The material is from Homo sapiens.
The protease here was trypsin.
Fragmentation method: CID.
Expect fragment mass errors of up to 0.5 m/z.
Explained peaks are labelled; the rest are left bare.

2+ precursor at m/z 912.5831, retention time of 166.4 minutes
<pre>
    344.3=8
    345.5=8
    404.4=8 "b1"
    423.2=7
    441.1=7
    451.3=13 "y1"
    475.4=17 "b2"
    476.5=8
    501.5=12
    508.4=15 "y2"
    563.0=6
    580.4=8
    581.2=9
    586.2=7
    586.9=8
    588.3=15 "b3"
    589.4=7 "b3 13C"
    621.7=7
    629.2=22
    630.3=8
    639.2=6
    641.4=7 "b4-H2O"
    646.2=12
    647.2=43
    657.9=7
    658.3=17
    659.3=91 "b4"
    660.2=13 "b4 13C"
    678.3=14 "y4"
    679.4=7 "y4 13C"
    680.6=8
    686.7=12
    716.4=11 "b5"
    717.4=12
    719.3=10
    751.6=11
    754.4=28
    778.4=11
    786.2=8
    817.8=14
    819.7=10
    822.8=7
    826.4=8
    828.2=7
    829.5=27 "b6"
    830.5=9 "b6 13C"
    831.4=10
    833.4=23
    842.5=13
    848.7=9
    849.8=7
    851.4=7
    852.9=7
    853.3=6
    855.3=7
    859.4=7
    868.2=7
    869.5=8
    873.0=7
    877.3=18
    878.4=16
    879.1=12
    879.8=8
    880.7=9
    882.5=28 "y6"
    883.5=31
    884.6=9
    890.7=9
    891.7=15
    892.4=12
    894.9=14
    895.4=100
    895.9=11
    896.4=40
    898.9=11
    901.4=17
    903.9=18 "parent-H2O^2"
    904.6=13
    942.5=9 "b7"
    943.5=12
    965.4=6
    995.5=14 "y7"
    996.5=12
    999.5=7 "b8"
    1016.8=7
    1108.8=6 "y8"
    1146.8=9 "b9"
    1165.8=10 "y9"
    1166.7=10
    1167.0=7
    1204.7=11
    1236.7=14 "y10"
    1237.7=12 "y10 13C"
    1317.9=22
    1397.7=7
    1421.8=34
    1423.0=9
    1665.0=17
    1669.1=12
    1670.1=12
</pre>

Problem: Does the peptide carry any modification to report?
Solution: Yes, as follows: a TMTpro tag on the N-terminus and a TMTpro tag on K13.

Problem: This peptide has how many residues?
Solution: Length: 13 residues.

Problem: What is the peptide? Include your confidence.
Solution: (tmtpro)-VALAGLLGFGLGK(tmtpro)
Probability correct: 99%
Other possibilities: none

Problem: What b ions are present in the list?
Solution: b1, b2, b3, b4, b5, b6, b7, b8 and b9.